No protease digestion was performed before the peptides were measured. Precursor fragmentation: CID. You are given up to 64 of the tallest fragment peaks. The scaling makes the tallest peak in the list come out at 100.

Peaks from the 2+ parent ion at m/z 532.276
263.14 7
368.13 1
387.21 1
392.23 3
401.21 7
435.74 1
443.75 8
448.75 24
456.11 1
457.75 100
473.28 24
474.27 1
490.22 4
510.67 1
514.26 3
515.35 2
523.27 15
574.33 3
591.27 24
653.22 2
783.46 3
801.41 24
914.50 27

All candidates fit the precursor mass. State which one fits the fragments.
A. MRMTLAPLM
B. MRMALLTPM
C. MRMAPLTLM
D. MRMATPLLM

D (MRMATPLLM). The b and y ions that match come to 5 for A, 4 for B, 7 for C and 9 for D.

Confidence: very high, 99%
Ion assignments: y2+ = 263.14, b7++ = 401.21, b8-H2O++ = 448.75, b8++ = 457.75, y4+ = 473.28, b4+ = 490.22, precursor-H2O++ = 523.27, y5+ = 574.33, b5+ = 591.27, b7+ = 801.41, b8+ = 914.50